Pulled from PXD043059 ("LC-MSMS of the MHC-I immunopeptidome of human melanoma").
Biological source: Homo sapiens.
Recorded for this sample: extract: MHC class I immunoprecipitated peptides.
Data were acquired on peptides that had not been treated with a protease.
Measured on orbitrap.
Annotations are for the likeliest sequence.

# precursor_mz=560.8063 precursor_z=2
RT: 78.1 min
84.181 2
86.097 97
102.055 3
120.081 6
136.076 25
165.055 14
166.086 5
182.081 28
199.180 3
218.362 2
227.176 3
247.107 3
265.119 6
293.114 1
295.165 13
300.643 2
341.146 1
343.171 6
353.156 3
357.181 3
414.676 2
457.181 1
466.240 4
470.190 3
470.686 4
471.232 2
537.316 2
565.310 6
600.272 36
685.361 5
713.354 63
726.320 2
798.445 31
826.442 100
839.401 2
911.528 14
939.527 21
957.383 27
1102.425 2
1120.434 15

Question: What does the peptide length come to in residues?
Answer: 9 residues.

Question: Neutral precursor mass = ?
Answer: 1119.598 Da = 2 × (m/z − 1.00728).

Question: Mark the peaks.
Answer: 86.097 is Imm-L/I | 102.055 is Imm-E | 136.076 is Imm-Y | 182.081 is y(1) | 199.180 is internal LL-28 | 227.176 is internal LL | 295.165 is y(2) | 300.643 is b(5)^2+ | 343.171 is b(3) | 357.181 is b(6)^2+ | 471.232 is b(4) | 600.272 is b(5) | 685.361 is a(6) | 713.354 is b(6) | 798.445 is a(7) | 826.442 is b(7) | 911.528 is a(8) | 939.527 is b(8)

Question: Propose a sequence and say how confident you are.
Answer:
- RADQELLLY, 0.99

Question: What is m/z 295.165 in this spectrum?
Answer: The peak at m/z 295.165 is assigned to y(2), which represents the last 2 residues (LY), charge 1+.